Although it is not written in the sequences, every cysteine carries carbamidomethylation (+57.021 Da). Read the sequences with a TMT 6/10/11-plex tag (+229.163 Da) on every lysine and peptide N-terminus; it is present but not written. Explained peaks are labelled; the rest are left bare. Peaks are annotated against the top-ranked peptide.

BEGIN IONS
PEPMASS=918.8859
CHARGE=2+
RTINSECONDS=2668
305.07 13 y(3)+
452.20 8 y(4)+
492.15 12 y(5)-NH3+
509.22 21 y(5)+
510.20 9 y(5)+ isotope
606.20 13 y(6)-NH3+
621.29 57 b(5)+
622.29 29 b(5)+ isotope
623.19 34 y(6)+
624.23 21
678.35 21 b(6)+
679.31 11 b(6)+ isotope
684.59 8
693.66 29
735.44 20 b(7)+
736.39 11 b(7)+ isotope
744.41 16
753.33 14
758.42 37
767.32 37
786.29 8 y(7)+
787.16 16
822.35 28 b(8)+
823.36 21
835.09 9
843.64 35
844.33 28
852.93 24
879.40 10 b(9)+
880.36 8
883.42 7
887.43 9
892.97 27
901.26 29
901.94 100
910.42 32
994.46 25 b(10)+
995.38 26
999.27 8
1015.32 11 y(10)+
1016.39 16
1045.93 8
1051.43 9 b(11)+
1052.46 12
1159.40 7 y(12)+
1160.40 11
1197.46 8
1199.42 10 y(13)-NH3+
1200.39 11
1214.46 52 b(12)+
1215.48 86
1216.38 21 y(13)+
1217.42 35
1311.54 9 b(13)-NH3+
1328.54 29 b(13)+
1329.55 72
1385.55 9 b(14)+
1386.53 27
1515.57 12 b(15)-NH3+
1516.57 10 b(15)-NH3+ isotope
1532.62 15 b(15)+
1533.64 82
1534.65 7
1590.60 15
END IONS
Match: GGGGYGGSGDGYNGFGND, near certain
Mods: only the fixed ones
Formula: C74[13C]4H106N21[15N]O30
Monoisotopic mass: 1835.7550 Da
Error: +1.2 ppm
Share of listed intensity explained: 36%
Backbone bonds with an ion: 11 of 17
Measured neutral mass: 1835.757 Da
Peptide ends: one end was not made by the enzyme
Stretches of unproven order: G1-Y5, G16-D18

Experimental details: The sample under study is from Homo sapiens. Experimental condition: run type: fraction series; strain: Jurkat; material: cells; health: T-cell acute lymphoblastic leukemia cell line; time: 4 hours; tmt channels: vehicle (DMSO) x3, ALV1 1 µM, ALV2 1 µM; fraction: 6. Proteins were cut into peptides with trypsin. Fragmentation was carried out by CID, with Orbitrap Fusion Lumos as the instrument. Fragments were measured at unit resolution, so match them within 0.5 m/z.